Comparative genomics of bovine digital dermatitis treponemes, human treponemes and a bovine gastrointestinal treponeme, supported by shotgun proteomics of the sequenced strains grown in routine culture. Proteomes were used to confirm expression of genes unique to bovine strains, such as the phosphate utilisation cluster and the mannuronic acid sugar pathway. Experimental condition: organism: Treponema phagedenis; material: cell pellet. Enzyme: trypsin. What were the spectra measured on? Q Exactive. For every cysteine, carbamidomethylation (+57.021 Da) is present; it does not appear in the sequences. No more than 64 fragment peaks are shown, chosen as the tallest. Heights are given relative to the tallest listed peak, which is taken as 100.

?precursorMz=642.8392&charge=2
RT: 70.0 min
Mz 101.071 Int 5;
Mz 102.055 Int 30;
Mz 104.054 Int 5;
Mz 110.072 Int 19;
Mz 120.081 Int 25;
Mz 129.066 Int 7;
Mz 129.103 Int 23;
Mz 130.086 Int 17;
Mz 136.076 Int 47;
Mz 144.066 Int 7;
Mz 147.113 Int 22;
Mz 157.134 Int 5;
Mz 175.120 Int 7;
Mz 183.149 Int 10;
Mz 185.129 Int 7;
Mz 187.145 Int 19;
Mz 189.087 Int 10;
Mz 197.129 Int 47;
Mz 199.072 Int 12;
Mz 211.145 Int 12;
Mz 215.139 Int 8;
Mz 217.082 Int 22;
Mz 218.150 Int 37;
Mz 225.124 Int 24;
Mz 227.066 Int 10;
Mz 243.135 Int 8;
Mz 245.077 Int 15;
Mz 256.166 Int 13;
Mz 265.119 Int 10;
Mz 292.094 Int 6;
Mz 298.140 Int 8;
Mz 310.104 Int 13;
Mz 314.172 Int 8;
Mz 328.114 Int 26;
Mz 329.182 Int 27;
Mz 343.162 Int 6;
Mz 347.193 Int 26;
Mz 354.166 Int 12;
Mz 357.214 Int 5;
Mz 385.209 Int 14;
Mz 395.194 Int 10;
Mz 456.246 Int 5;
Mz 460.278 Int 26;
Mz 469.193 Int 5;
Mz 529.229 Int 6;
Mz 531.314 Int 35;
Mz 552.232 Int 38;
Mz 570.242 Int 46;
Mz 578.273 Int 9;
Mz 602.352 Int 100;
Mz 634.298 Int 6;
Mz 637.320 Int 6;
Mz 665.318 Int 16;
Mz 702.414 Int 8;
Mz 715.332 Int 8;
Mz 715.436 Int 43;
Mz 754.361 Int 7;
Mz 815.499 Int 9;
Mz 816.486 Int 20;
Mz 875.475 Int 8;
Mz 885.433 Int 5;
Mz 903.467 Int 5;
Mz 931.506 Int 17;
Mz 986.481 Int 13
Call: [Gln->pyro-Glu]-QIEDTIAAIEAK
Match probability: 0.99
Also possible: none in contention
Theoretical neutral mass: 1283.6609 Da | Backbone bonds with an ion: 10 of 11 | Observed mass: 1283.664 Da
Fragment ions: 101.071 (imm. Q); 102.055 (imm. E); 129.103 (y1-H2O); 130.086 (y1-NH3); 147.113 (y1); 157.134 (IA-CO internal); 185.129 (IA internal); 187.145 (TI-CO internal); 197.129 (a2); 215.139 (TI internal); 218.150 (y2); 225.124 (b2); 227.066 (ED-H2O internal); 243.135 (IE internal); 245.077 (ED internal); 256.166 (IAA internal); 314.172 (AIE internal); 329.182 (y3-H2O); 347.193 (y3); 354.166 (b3); 357.214 (TIAA internal); 385.209 (AAIE internal); 460.278 (y4); 469.193 (b4); 531.314 (y5); 552.232 (b5-H2O); 570.242 (b5); 602.352 (y6); 665.318 (b6-H2O); 715.436 (y7); 754.361 (b7); 816.486 (y8); 931.506 (y9)
Probably mixed in: DTVVDAIMSHLGGANVTGIHTMGNR (4+, m/z 642.31): 175.120 (y1); 217.082 (b2); 578.273 (y5); 715.332 (y6); 885.433 (y8); 986.481 (y9)